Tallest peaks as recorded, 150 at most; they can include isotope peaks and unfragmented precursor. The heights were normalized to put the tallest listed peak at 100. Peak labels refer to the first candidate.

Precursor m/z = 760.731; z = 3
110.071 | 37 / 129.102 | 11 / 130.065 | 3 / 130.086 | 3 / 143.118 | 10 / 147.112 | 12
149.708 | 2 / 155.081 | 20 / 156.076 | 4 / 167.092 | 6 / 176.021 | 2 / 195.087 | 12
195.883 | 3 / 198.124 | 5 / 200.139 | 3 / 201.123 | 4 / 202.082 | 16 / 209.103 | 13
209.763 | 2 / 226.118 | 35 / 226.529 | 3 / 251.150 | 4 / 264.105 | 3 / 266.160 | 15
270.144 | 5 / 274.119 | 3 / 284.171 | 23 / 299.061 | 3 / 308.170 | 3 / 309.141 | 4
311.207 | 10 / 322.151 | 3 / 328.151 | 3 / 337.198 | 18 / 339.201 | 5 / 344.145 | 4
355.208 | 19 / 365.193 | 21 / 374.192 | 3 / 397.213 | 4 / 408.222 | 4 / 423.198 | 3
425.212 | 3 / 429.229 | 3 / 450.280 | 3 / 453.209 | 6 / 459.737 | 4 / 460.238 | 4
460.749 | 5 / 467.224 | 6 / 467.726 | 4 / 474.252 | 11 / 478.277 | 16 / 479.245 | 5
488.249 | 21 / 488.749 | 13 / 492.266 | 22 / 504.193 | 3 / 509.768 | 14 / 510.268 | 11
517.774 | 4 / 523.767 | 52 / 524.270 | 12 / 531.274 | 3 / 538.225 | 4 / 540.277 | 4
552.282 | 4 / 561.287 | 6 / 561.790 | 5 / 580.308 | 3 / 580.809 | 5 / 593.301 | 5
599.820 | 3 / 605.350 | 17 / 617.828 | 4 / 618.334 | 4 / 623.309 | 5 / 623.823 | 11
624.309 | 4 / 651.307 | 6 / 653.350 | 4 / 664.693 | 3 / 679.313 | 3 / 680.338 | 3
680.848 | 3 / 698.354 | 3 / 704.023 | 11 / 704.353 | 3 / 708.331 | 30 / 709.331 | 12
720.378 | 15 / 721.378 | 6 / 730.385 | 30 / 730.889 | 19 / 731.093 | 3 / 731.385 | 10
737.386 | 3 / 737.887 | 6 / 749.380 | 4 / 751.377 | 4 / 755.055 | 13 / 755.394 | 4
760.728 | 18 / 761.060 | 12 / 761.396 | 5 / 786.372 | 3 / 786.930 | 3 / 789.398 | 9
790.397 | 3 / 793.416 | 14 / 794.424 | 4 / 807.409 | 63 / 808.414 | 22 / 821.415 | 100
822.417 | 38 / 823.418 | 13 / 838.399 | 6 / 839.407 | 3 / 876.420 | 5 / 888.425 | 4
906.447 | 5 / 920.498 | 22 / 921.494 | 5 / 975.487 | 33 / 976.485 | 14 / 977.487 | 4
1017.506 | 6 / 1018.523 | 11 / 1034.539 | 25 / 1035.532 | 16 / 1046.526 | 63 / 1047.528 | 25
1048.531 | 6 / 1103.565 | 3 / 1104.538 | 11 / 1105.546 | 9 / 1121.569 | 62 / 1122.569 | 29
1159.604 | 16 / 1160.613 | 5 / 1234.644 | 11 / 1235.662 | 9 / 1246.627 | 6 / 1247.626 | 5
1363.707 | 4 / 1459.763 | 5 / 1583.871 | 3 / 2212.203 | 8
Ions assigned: 147.11 = y1, 284.17 = y2, 355.21 = y3, 492.27 = y4, 605.35 = y5, 720.38 = y6, 807.41 = y7, 920.50 = y8, 460.75 = y8++, 1034.54 = y9, 517.77 = y9++, 1121.57 = y10, 561.29 = y10++, 1234.64 = y11, 617.83 = y11++, 653.35 = y12++, 1459.76 = y14, 730.39 = y14++, 786.93 = y15++, 704.02 = y20+++, 365.19 = b4, 478.28 = b5, 593.30 = b6, 708.33 = b7, 821.42 = b8, 459.74 = b9++, 975.49 = b10, 488.25 = b10++, 1046.53 = b11, 523.77 = b11++, 1159.60 = b12, 580.31 = b12++, 1246.63 = b13, 623.82 = b13++, 680.85 = b14++, 737.39 = b15++, 129.10 = y1-H2O, 130.09 = y1-NH3, 266.16 = y2-H2O, 337.20 = y3-H2O, 789.40 = y7-H2O, 1017.51 = y9-NH3, 1103.57 = y10-H2O, 1104.54 = y10-NH3, 552.28 = y10-H2O++, 1018.52 = y19-NH3++, 479.25 = b10-H2O++, 143.12 = a2, 200.14 = a3, 450.28 = a5, 680.34 = a7, 793.42 = a8, 755.06 = precursor-NH3+++, 760.73 = precursor+++, 155.08 = int(PG), 167.09 = int(GH-CO), 195.09 = int(GH), 201.12 = int(LS), 202.08 = int(SN), 209.10 = int(HA), 226.12 = int(PGA), 251.15 = int(HL), 308.17 = int(GHL), 339.20 = int(LPGA), 344.15 = int(LDD), 423.20 = int(GHLD), 453.21 = int(SDLH), 540.28 = int(PGALSN), 110.07 = imm. H, 460.24 = b9++ isotope, 488.75 = b10++ isotope, 524.27 = b11++ isotope, 561.79 = y10++ isotope, 618.33 = y11++ isotope, 704.35 = y20+++ isotope, 709.33 = b7 isotope, 721.38 = y6 isotope, 730.89 = y14++ isotope, 731.39 = y14++ 2nd isotope, 755.39 = precursor-NH3+++ isotope, 761.06 = precursor+++ isotope, 761.40 = precursor+++ 2nd isotope, 790.40 = y7-H2O isotope, 794.42 = a8 isotope, 808.41 = y7 isotope, 822.42 = b8 isotope, 823.42 = b8 2nd isotope, 921.49 = y8 isotope, 976.49 = b10 isotope, 977.49 = b10 2nd isotope, 1047.53 = b11 isotope, 1048.53 = b11 2nd isotope, 1105.55 = y10-NH3 isotope, 1122.57 = y10 isotope, 1160.61 = b12 isotope, 1247.63 = b13 isotope
Putative peptide: AVGHLDDLPGALSNLSDLHAHK
Probability correct: 99%
PTMs: none
Elemental formula: C99H158N30O32
Share of listed intensity explained: 85%
Backbone bonds with an ion: 19 of 21
Measured neutral mass: 2279.171 Da
Peptide ends: one end was not made by the enzyme

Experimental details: Organism of origin: Equus caballus. Sample conditions: material: pregnant mare serum gonadotropin product; product: company D. enzyme=trypsin. Spectrometer: Q Exactive.